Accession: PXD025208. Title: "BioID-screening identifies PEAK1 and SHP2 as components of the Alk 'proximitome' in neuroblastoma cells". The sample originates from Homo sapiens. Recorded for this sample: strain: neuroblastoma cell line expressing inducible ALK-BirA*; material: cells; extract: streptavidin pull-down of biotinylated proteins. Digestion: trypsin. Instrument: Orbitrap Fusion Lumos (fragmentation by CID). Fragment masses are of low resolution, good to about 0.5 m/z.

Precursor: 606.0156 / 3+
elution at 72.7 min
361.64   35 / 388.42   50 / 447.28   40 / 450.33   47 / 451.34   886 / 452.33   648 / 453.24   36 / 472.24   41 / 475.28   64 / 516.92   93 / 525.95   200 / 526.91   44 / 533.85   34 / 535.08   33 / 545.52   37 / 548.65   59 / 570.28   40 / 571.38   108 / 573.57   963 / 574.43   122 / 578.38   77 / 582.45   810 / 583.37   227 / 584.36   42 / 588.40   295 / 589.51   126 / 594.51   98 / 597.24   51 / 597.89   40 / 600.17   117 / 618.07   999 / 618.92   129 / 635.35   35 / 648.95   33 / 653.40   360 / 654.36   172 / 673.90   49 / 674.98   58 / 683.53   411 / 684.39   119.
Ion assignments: y1 +K(+304.21) = 451.34, y3 +AM = 653.40, b7^2 = 525.95, b9^2 +LA = 618.07, b10^2 +M = 683.53, b7-H2O^2 = 516.92, b8-H2O^2 = 573.57, y2 or b8^2 = 582.45, prec-H2O^3 = 600.17, y3 iso1 = 654.36
Candidate peptides:
- (+304.21)-QGSMIQTLAMK(+304.21) (fairly high)
Chemical formula: C66[13C]14H140N16[15N]4O22S2
Monoisotopic mass: 1815.0244 Da
Explained intensity: 64%
Cleavages seen: 4 of 10
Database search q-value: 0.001
Protein match: Histone-lysine N-methyltransferase ASH1L (ASH1L, Q9NR48)
Protein positions: 1142-1152
Species: Homo sapiens